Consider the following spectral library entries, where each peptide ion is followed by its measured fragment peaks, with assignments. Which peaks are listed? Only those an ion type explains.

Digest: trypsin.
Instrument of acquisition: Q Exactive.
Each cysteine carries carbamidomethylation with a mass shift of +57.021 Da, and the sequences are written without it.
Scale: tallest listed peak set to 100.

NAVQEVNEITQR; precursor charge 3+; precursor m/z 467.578
101.071   15 = imm(Q); 102.056   30 = imm(E)
112.088   6 = imm(R-NH3); 143.118   16 = int(AV-CO)
158.093   48 = a(2); 171.113   5 = int(AV)
175.120   53 = y(1); 186.088   35 = b(2)
187.145   5 = int(IT-CO); 197.129   9 = int(IT-H2O)
215.139   6 = int(IT); 216.099   6 = int(NE-CO)
226.082   6 = int(NE-H2O); 228.135   16 = int(VQ)
230.114   17 = int(TQ); 240.098   8 = int(QE-H2O)
244.094   12 = int(NE); 257.161   5 = a(3)
258.109   18 = int(QE); 268.132   7 = b(3)-NH3
285.157   45 = b(3); 286.153   9 = y(2)-NH3
303.178   19 = y(2); 343.164   5 = int(EVN)
357.178   22 = int(VQE); 387.198   9 = y(3)-NH3
404.226   100 = y(3); 413.214   6 = b(4)
517.311   46 = y(4); 542.257   15 = b(5)
628.343   8 = y(5)-H2O; 646.355   26 = y(5)
743.371   9 = y(6)-NH3; 760.397   38 = y(6)
988.506   6 = y(8)
Est. probability: 99%

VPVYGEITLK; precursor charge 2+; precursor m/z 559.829
102.056   3 = imm(E); 129.103   25 = y(1)-H2O
130.087   15 = y(1)-NH3; 136.076   25 = imm(Y)
147.113   23 = y(1); 169.134   100 = a(2)
187.072   5 = int(GE); 187.144   5 = int(IT-CO)
197.129   52 = b(2); 215.140   8 = int(IT)
221.092   6 = int(YG); 260.197   10 = y(2)
296.197   2 = b(3); 300.156   4 = int(GEI)
350.135   17 = int(YGE); 360.192   4 = int(PVY)
361.246   21 = y(3); 401.204   4 = int(GEIT)
449.207   4 = int(VYGE); 463.220   5 = int(YGEI)
474.330   8 = y(4); 510.293   2 = y(9)^2
546.258   21 = int(PVYGE); 645.323   3 = b(6)
659.339   3 = int(PVYGEI); 660.398   20 = y(6)
758.410   2 = b(7); 823.458   55 = y(7)
922.526   18 = y(8)
Est. probability: 99%